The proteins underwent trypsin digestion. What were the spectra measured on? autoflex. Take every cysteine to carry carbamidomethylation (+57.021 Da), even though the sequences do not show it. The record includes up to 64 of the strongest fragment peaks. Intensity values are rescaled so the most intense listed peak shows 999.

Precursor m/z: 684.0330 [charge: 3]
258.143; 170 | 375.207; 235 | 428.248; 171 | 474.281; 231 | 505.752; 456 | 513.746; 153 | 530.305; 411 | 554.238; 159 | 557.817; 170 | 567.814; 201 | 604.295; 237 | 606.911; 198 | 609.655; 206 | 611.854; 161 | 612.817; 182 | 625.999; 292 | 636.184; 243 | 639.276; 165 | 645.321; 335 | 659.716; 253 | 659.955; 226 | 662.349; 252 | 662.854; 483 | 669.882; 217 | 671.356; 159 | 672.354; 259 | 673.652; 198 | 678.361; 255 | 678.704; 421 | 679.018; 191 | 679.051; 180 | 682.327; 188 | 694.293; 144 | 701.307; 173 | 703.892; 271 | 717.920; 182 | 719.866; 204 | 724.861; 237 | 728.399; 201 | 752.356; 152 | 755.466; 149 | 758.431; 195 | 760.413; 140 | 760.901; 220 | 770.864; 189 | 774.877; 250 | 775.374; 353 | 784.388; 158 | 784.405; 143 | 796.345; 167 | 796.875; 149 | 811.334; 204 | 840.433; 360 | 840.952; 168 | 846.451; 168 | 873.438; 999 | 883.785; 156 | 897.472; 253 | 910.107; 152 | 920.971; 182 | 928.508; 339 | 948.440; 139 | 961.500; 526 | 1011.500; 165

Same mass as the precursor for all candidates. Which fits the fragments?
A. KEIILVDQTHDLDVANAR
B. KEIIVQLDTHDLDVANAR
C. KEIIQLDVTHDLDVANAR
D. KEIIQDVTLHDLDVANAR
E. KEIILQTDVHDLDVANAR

Candidate D: KEIIQDVTLHDLDVANAR. Matched b and y fragment ions: 8 for A, 8 for B, 9 for C, 11 for D and 8 for E.

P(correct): 99%
Fragment annotation: {"y5": 530.305, "y6": 645.321, "y8": 873.438, "y9²⁺": 505.752, "y11²⁺": 612.817, "y12²⁺": 662.349, "y13²⁺": 719.866, "y15²⁺": 840.433, "y17²⁺": 961.500, "b2": 258.143, "b13²⁺": 760.901, "y11-NH3²⁺": 604.295, "y14-H2O²⁺": 774.877, "y14-NH3²⁺": 775.374, "parent-NH3³⁺": 678.361}